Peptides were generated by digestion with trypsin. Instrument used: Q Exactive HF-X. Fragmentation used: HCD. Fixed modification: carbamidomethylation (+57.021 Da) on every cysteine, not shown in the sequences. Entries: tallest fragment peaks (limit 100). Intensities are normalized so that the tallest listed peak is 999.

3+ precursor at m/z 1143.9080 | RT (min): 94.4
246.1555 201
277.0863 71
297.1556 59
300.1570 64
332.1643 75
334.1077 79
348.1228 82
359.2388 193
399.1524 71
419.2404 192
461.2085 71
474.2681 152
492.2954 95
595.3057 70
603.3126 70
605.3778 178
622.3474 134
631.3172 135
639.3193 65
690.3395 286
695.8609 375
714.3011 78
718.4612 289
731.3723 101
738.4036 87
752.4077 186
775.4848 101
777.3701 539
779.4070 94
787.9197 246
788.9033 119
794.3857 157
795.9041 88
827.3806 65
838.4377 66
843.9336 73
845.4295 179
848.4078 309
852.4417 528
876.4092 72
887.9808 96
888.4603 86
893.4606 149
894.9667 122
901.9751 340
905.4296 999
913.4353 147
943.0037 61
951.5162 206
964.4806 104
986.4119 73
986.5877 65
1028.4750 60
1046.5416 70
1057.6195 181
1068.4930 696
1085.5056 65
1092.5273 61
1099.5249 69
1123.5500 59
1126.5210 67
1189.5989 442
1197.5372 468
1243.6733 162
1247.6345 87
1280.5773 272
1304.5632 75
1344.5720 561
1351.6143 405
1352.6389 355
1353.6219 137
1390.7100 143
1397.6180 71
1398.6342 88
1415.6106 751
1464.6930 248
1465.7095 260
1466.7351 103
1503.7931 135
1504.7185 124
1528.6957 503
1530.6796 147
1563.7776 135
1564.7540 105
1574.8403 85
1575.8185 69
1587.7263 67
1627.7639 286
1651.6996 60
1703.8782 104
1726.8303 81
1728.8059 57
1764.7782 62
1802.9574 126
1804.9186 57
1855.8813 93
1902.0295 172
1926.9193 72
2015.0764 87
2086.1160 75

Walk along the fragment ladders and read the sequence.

Neutral precursor mass: 3428.702 Da, from m/z 1143.9080 at charge 3+.

y-ion series, C-terminus onward, starting at 19.018 (water plus a proton):
y2 246.1555: +227.1377 = a gap that may be A + R, or L/I + N, or Q + V (this step gives no order)
y3 359.2388: +113.0833 = L/I
y4 474.2681: +115.0293 = D
y5 603.3126: +129.0445 = E
y6 690.3395: +87.0269 = S
y7 777.3701: +87.0306 = S
y8 848.4078: +71.0377 = A
y9 905.4296: +57.0218 = G
y10 1068.4930: +163.0634 = Y
y11 1197.5372: +129.0442 = E
y12 1344.5720: +147.0348 = M(+15.99)
y13 1415.6106: +71.0386 = A
y14 1528.6957: +113.0851 = L/I
y15 1627.7639: +99.0682 = V
y16 1726.8303: +99.0664 = V
y17 1855.8813: +129.0510 = E
y18 1926.9193: +71.0380 = A
Intact peptide (MH+) less the final y ion: 1502.79 = a stretch of undetermined residues

b series, N-terminal end first, starting from the mass of a proton (1.007):
b? 492.2954: +491.2881 = a stretch of undetermined residues
b? 605.3778: +113.0824 = L/I
b? 718.4612: +113.0834 = L/I
b? 775.4848: +57.0236 = G
b? 986.5877: +211.1029 = a gap that may be N + P (this step gives no order)
b? 1057.6195: +71.0318 = A
b? 1243.6733: +186.0538 = a gap that may be A + D, or E + G (this step gives no order)
b? 1390.7100: +147.0367 = M(+15.99)
b? 1503.7931: +113.0831 = L/I
b? 1574.8403: +71.0472 = A
b? 1703.8782: +129.0379 = E
b? 1802.9574: +99.0792 = V
b? 1902.0295: +99.0721 = V

Reading, N- to C-terminus: <491.2881>LLG<211.1029>A<186.0538>M[Oxidation]LAEVVLAM[Oxidation]EYGASSEDL<227.1377> (unresolved stretches are given as masses). L stands for leucine or isoleucine, which have the same mass.

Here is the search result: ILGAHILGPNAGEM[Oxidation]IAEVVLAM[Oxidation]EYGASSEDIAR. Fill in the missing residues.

ILGAH weighs 491.286, for the gap of 491.2881.
PN weighs 211.096, for the gap of 211.1029.
GE weighs 186.064, for the gap of 186.0538.
AR weighs 227.138, for the gap of 227.1377.
Peptide mass: 3428.696 Da (calculated).

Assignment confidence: high, 99%
What each peak is:
y2	246.1555
y3	359.2388
y4	474.2681
y5	603.3126
y6	690.3395
y7	777.3701
y8	848.4078
y9	905.4296
y10	1068.4930
y11	1197.5372
y12	1344.5720
y13	1415.6106
y14	1528.6957
y15	1627.7639
y16	1726.8303
y17	1855.8813
y18	1926.9193
b5	492.2954
b6	605.3778
b7	718.4612
b8	775.4848
b10	986.5877
b11	1057.6195
b13	1243.6733
b13^2+	622.3474
b14	1390.7100
b14^2+	695.8609
b15	1503.7931
b15^2+	752.4077
b16	1574.8403
b16^2+	787.9197
b17	1703.8782
b17^2+	852.4417
b18	1802.9574
b18^2+	901.9751
b19	1902.0295
b19^2+	951.5162
b20	2015.0764
b21	2086.1160
y12-CH4SO	1280.5773
y13-CH4SO	1351.6143
y13-H2O	1397.6180
y14-CH4SO	1464.6930
y20-NH3^2+	1085.5056
y30-H2O^2+	1564.7540
b16-NH3^2+	779.4070
b17-NH3^2+	843.9336
b18-NH3^2+	893.4606
b19-NH3^2+	943.0037
internal EM[Oxidation]	277.0863
internal AEV	300.1570
internal M[Oxidation]IA	332.1643
internal GEM[Oxidation]	334.1077
internal AM[Oxidation]E	348.1228
internal EM[Oxidation]IA	461.2085